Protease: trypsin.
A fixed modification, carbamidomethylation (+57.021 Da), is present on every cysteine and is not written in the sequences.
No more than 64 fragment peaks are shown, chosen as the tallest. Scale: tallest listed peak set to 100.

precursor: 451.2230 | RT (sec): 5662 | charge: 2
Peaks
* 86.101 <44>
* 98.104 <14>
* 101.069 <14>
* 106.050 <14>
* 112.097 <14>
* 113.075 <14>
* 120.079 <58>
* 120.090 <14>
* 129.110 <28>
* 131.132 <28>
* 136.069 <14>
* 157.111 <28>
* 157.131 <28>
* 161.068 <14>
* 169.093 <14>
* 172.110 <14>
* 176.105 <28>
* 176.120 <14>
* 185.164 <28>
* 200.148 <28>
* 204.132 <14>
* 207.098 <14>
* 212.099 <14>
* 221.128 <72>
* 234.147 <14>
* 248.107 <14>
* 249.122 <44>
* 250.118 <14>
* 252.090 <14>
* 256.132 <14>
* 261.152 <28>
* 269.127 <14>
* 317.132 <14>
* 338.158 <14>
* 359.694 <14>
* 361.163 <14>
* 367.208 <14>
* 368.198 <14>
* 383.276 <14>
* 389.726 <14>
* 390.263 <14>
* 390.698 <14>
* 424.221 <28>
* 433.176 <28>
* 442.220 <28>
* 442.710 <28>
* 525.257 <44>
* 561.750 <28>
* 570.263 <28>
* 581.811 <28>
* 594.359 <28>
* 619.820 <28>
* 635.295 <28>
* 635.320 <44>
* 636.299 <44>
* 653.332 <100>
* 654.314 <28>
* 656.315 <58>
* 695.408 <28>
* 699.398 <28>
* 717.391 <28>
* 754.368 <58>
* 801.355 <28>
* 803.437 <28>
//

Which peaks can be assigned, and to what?
101.069 [immonium Q]; 120.079 [immonium F]; 204.132 [y2]; 221.128 [a2]; 249.122 [b2]; 261.152 [y3]; 424.221 [y4]; 442.220 [p-H2O^2+]; 442.710 [p-NH3^2+]; 525.257 [y5]; 635.320 [y6-H2O]; 636.299 [y6-NH3]; 653.332 [y6]; 754.368 [y7]

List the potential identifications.
  FTQTYGGK (99%)

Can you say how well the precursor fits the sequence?
m/z calculated: 451.2243. Resulting error: -3.0 ppm.

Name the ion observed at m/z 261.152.
The signal at m/z 261.152 is annotated y3: the last 3 residues (GGK), charge 1+.

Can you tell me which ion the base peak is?
m/z: 653.332 | Ion: y6 | Description: the last 6 residues (QTYGGK), charge 1+

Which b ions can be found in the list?
b2.